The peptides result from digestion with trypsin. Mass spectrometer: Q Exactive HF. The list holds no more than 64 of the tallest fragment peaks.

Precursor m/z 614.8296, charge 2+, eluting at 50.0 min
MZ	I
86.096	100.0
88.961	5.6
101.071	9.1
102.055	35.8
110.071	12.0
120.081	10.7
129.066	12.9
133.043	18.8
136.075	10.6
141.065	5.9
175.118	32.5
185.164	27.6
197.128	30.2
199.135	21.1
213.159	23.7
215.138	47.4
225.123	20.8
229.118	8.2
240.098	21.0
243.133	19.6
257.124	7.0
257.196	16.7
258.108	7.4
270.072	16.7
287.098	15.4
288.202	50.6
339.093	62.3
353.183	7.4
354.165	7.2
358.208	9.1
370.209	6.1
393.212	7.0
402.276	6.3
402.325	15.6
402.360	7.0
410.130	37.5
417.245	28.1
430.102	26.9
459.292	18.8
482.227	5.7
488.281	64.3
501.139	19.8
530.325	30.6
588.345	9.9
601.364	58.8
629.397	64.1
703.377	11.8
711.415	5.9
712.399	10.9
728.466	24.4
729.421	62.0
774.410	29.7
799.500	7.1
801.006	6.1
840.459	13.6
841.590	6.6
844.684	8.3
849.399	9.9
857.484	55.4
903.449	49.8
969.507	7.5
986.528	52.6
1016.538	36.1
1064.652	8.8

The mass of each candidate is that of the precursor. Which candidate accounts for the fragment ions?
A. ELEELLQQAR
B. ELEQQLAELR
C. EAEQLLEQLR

B: ELEQQLAELR.

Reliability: 99%
Fragment ions: 86.096 immonium L/I; 101.071 immonium Q; 102.055 a1; 175.118 y1; 215.138 a2; 225.123 b2-H2O; 240.098 internal EQ-H2O; 243.133 b2; 257.124 internal QQ; 258.108 internal EQ; 288.202 y2; 354.165 b3-H2O; 370.209 internal QQL; 417.245 y3; 482.227 b4-H2O; 488.281 y4; 601.364 y5; 711.415 y6-H2O; 712.399 y6-NH3; 729.421 y6; 840.459 y7-NH3; 857.484 y7; 986.528 y8